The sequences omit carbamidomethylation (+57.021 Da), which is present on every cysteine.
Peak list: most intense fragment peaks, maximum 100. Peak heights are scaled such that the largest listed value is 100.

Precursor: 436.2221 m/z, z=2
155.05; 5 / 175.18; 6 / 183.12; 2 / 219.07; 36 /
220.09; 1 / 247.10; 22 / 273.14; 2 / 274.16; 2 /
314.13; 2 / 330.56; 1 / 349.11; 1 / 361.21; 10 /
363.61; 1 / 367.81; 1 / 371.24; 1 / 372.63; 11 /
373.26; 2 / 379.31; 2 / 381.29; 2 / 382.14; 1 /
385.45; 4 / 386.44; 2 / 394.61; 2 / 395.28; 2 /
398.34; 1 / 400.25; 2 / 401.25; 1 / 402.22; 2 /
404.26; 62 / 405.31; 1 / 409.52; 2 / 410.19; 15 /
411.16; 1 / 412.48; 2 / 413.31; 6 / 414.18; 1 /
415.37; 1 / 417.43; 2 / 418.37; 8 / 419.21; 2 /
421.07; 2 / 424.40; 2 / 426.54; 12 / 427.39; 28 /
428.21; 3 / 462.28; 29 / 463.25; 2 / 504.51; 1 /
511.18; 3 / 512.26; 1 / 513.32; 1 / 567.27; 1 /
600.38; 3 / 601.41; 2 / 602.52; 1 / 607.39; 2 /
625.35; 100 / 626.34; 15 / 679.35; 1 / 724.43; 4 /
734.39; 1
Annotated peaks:
175.18,y1 +R
274.16,y2 +V
361.21,y3 +S
462.28,y4 +T
625.35,y5 +Y
724.43,y6 +V
247.10,b2 +M(+15.99)V
410.19,b3 +Y
511.18,b4 +T
219.07,a2
427.39,parent-H2O^2+
411.16,b3 iso1
463.25,y4 iso1
512.26,b4 iso1
626.34,y5 iso1
Likeliest peptide: M(+15.99)VYTSVR
ID confidence: firm, 99%
Other possibilities: none in contention
Mods: oxidation on M1
Molecular formula: C37H62N10O12S
Monoisotopic mass: 870.4269 Da
Mass error: +3.1 ppm
Explained intensity: 62%
Backbone bonds with an ion: 6 of 6
Organism: Mycobacterium tuberculosis
Precursor neutral mass: 870.430 Da
Stretches of unproven order: none

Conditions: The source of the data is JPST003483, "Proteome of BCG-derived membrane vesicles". Species of origin: Mycobacterium tuberculosis variant bovis BCG. Sample conditions: strain: BCG; material: membrane vesicles; extract: SDS-PAGE in-gel tryptic digest. The peptides result from digestion with trypsin. Analysis was carried out on LTQ Orbitrap Velos Pro. Expect fragment mass errors of up to 0.5 m/z.